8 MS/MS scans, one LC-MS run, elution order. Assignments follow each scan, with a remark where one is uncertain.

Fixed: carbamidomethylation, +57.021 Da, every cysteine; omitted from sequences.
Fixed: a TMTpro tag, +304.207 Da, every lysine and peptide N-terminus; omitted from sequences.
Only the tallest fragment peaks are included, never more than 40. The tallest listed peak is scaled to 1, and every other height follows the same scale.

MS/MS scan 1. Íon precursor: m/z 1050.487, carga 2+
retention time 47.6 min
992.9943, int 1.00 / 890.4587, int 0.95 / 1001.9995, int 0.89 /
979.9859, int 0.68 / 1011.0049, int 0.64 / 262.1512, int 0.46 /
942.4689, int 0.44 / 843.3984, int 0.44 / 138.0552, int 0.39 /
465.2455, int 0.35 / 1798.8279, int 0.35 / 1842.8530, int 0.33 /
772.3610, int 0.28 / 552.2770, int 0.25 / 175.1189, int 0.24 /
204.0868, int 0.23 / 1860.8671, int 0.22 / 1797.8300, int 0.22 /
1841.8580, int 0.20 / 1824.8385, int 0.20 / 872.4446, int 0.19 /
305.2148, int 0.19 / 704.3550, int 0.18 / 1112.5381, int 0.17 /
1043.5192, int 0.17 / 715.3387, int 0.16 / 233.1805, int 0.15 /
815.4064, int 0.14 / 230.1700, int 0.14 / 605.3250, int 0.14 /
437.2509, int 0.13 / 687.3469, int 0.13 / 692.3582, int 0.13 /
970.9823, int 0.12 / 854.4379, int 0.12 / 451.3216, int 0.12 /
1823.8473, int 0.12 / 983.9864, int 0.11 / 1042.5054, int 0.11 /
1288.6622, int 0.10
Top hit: CSYGAVTS[Phospho]PTSTLESR - very high
PTMs: phosphorylation on S8
Chemical formula: C78[13C]7H140N21[15N]2O34PS
Theoretical neutral mass: 2098.9567 Da
Bond coverage: 12 of 15
Source protein: Protein TANC2 (TANC2, Q9HCD6)
Location: 162-177
Assigned peaks: {"175.1189": "y1", "262.1512": "y2", "605.3250": "y5", "692.3582": "y6", "890.4587": "y8", "465.2455": "b1", "552.2770": "b2", "715.3387": "b3", "772.3610": "b4", "843.3984": "b5", "942.4689": "b6", "1043.5192": "b7", "872.4446": "y8-18", "1112.5381": "b8-98", "437.2509": "a1", "687.3469": "a3", "815.4064": "a5", "305.2148": "whole tag"}

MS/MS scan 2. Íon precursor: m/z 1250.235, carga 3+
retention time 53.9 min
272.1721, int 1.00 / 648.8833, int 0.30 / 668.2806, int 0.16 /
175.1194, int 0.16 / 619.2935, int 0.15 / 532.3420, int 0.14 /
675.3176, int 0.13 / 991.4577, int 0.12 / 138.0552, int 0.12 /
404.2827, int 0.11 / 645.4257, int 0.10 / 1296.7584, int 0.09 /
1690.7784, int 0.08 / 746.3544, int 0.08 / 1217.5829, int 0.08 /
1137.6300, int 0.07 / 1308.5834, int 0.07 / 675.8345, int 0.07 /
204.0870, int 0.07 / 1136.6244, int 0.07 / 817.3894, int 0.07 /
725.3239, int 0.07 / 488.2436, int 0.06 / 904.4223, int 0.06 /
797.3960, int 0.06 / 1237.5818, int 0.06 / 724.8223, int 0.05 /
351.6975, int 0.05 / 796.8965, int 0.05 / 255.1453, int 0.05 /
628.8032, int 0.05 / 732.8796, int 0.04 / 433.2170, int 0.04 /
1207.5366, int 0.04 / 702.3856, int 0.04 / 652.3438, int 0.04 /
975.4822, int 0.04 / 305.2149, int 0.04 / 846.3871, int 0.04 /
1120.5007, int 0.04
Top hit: VQIPVSRPDPEPVSDN[Deamidated]EEDS[Phospho]YDEEIHDPR - very low; VQIPVSRPDPEPVSDNEEDS[Phospho]YDEEIHDPR selected as M+1 - very low; VQIPVSRPDPEPVS[Phospho]DNEEDSYDEEIHDPR selected as M+1 - very low; VQIPVSRPDPEPVSDNEEDSY[Phospho]DEEIHDPR selected as M+1 - very low
Assigned peaks for the first candidate: {"175.1194": "y1", "272.1721": "y2", "404.2827": "b1", "532.3420": "b2", "645.4257": "b3", "1296.7584": "b9", "648.8833": "b9(2+)", "255.1453": "y2-17", "1217.5829": "parent-98(3+)", "652.3438": "internal PVSRPD", "305.2149": "whole tag"}

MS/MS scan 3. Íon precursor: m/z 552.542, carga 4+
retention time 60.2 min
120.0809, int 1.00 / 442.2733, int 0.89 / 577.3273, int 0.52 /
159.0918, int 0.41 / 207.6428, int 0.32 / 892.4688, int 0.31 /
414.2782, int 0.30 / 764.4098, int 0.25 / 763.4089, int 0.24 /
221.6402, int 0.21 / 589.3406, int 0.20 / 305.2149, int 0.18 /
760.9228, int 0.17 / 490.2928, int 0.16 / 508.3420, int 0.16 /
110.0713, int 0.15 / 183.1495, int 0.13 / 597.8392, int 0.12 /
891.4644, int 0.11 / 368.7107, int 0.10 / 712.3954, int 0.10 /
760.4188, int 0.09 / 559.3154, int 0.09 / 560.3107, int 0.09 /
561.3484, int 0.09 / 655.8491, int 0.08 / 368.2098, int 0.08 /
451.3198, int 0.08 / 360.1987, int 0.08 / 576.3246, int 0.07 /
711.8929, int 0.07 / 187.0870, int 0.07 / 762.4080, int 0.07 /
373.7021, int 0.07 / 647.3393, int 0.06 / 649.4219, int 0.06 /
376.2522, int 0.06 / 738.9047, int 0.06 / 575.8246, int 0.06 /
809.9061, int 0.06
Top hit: HFPLDLRTS[Phospho]MDGK selected as M+2 - very low; HFPLDLRT[Phospho]SMDGK selected as M+2 - very low
Assigned peaks for the first candidate: {"451.3198": "y1", "508.3420": "y2", "442.2733": "b1", "221.6402": "b1(2+)", "589.3406": "b2", "414.2782": "a1", "561.3484": "a2", "110.0713": "imm H", "120.0809": "imm F", "305.2149": "whole tag"}

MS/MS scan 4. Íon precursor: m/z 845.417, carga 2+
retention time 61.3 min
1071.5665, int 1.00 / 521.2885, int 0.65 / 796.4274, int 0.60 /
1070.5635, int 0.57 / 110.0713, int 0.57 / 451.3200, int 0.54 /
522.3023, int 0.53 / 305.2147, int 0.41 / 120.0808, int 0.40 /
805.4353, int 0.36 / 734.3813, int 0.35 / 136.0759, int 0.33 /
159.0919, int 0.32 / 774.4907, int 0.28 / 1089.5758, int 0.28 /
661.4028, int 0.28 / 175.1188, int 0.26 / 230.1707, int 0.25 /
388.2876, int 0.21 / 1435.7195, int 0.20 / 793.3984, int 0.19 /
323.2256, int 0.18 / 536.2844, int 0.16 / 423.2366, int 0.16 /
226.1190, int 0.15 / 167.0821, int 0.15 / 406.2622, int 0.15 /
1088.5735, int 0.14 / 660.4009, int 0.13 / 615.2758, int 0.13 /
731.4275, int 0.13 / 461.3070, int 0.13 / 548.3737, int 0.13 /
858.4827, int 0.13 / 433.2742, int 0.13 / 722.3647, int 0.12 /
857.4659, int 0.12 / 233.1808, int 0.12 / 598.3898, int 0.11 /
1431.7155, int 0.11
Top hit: TDPLGS[Phospho]PDVFTR selected as M+1 - very high
PTMs: phosphorylation on S6
Chemical formula: C65[13C]7H115N16[15N]2O26P
Theoretical neutral mass: 1687.8143 Da
Bond coverage: 7 of 11
Source protein: Methyl-CpG-binding domain protein 5 (MBD5, Q9P267)
Location: 241-252
Assigned peaks: {"175.1188": "y1", "423.2366": "y3", "522.3023": "y4", "734.3813": "y6", "406.2622": "b1", "521.2885": "b2", "731.4275": "b4", "1070.5635": "y10-98", "857.4659": "b6-98", "120.0808": "imm F", "305.2147": "whole tag", "1071.5665": "y10-98 isotope"}

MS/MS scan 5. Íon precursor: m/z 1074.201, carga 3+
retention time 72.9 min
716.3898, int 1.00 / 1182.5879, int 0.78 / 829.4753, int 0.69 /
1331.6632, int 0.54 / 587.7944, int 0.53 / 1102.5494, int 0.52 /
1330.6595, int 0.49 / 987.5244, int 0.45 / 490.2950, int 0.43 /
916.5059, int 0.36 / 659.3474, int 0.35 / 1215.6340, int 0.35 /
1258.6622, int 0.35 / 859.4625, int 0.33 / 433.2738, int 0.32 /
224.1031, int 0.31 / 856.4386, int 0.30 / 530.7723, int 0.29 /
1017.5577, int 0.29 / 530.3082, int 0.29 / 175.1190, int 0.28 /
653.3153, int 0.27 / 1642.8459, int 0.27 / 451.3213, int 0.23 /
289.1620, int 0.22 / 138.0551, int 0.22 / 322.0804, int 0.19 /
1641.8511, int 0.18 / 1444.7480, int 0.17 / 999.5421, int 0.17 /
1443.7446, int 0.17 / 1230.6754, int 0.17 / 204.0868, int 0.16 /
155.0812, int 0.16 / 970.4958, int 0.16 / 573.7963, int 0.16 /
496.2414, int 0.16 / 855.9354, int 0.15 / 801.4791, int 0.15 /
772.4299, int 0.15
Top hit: GAGPELSTGPSPGS[Phospho]PTLDIDQSIEQLNR - high
PTMs: phosphorylation on S14
Chemical formula: C127[13C]7H220N35[15N]2O52P
Theoretical neutral mass: 3219.5621 Da
Bond coverage: 19 of 27
Source protein: Tensin-3 (TNS3, Q68CZ2)
Location: 677-704
Assigned peaks: {"175.1190": "y1", "289.1620": "y2", "530.3082": "y4", "659.3474": "y5", "772.4299": "y6", "859.4625": "y7", "987.5244": "y8", "1102.5494": "y9", "1215.6340": "y10", "1330.6595": "y11", "1443.7446": "y12", "1641.8511": "y14", "433.2738": "b2", "490.2950": "b3", "716.3898": "b5", "829.4753": "b6", "916.5059": "b7", "1017.5577": "b8", "1258.6622": "b11", "970.4958": "y8-17", "855.9354": "y15-98(2+)", "999.5421": "b8-18", "801.4791": "a6", "155.0812": "internal GP", "322.0804": "internal PGS[Phospho]", "856.4386": "y15-98(2+) isotope", "1331.6632": "y11 isotope", "1444.7480": "y12 isotope", "1642.8459": "y14 isotope"}

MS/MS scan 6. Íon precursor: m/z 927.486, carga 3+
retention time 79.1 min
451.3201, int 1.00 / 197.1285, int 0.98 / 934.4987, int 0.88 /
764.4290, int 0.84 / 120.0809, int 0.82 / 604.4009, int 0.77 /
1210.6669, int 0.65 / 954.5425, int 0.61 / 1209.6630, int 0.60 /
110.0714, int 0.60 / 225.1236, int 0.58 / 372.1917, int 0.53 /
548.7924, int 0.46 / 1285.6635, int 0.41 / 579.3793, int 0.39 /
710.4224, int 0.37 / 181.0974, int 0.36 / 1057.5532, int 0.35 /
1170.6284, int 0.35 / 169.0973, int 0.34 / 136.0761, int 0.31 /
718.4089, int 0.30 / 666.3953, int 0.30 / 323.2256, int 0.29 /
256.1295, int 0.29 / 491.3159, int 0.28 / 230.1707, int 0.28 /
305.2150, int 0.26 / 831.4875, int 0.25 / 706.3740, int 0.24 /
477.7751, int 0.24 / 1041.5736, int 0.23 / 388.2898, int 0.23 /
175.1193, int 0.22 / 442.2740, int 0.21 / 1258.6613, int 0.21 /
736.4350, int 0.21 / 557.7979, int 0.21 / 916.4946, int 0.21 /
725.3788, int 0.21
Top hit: SVLCST[Phospho]PTINIPASPFMQK selected as M+1 - low; SVLCS[Phospho]TPTINIPASPFMQK selected as M+1 - very low
Source protein: Lymphokine-activated killer T-cell-originated protein kinase (PBK, Q96KB5)
Location: 19-37
Assigned peaks for the first candidate: {"451.3201": "y1", "579.3793": "y2", "710.4224": "y3", "954.5425": "y5", "477.7751": "y5(2+)", "1041.5736": "y6", "1209.6630": "y8", "491.3159": "b2", "604.4009": "b3", "764.4290": "b4", "934.4987": "b6-98", "736.4350": "a4", "169.0973": "internal PA", "256.1295": "internal PAS", "120.0809": "imm F", "305.2150": "whole tag", "1210.6669": "y8 isotope"}

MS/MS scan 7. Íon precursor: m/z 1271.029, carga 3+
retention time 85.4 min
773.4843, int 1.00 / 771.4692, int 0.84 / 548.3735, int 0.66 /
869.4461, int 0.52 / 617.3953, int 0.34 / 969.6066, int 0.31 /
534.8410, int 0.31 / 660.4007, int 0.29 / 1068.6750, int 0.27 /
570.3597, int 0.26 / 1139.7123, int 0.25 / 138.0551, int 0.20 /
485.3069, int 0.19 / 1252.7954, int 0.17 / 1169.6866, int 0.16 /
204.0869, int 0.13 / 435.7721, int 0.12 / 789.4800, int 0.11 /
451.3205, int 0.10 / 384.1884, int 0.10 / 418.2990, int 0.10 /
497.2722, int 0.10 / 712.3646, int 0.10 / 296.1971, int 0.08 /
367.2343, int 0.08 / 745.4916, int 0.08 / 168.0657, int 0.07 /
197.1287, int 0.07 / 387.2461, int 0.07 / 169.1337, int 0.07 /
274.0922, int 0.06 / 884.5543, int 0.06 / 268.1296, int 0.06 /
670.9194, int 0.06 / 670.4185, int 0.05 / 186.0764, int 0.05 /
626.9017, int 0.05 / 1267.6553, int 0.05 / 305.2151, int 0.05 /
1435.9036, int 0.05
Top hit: LGGQLPVVAISLSEYPASGALSQPTSIPGS[Phospho]PK selected as M+1 - high
PTMs: phosphorylation on S30
Chemical formula: C156[13C]14H280N37[15N]4O54P
Theoretical neutral mass: 3809.0513 Da
Bond coverage: 11 of 31
Source protein: Pleckstrin homology-like domain family B member 1 (PHLDB1, Q86UU1)
Location: 352-383
Assigned peaks: {"451.3205": "y1", "548.3735": "y2", "869.4461": "y5", "1267.6553": "y9", "418.2990": "b1", "660.4007": "b4", "773.4843": "b5", "969.6066": "b7", "1068.6750": "b8", "1139.7123": "b9", "1252.7954": "b10", "617.3953": "y3-98", "771.4692": "y5-98", "884.5543": "y6-98", "1169.6866": "y9-98", "745.4916": "a5", "169.1337": "internal PV-28", "197.1287": "internal PV", "296.1971": "internal PVV", "367.2343": "internal PVVA", "384.1884": "internal PASGA", "497.2722": "internal PASGAL", "305.2151": "whole tag"}

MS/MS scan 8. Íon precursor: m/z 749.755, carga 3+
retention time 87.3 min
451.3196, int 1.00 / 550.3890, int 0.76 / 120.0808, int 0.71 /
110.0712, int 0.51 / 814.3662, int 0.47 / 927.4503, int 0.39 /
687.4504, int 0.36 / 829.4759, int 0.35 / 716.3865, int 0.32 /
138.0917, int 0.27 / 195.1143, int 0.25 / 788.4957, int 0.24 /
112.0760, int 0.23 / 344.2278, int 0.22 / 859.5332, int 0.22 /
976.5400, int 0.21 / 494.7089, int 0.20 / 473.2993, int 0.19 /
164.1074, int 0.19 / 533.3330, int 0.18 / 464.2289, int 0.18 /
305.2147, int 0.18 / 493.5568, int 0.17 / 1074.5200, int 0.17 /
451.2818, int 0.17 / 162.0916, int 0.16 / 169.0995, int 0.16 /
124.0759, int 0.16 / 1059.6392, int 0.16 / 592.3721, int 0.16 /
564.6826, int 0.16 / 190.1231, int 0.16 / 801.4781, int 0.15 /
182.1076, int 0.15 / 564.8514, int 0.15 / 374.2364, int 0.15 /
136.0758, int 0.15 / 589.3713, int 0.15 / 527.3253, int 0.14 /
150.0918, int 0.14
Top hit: S[Phospho]VENLFLSLATHVK selected as M+1 - very high
PTMs: phosphorylation on S1
Chemical formula: C87[13C]14H167N20[15N]4O30P
Theoretical neutral mass: 2245.2369 Da
Bond coverage: 9 of 13
Source protein: Synaptotagmin-like protein 3 (SYTL3, Q4VX76)
Location: 185-198
Assigned peaks: {"451.3196": "y1", "550.3890": "y2", "687.4504": "y3", "344.2278": "y3(2+)", "788.4957": "y4", "859.5332": "y5", "1059.6392": "y7", "814.3662": "b4", "927.4503": "b5", "1074.5200": "b6", "716.3865": "b4-98", "829.4759": "b5-98", "976.5400": "b6-98", "110.0712": "imm H", "120.0808": "imm F", "305.2147": "whole tag"}

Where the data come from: The sample was prepared from Homo sapiens. The sample: strain: HEC-50B; material: cells; time: 12 days culture; extract: phosphopeptides (Fe-NTA enrichment); mixed conditions: wild type and MAPK14 knockout, 2D monolayer and 3D spheroid; fraction: 3. The proteins underwent trypsin digestion. Spectra from Orbitrap Exploris 480, fragmentation method HCD.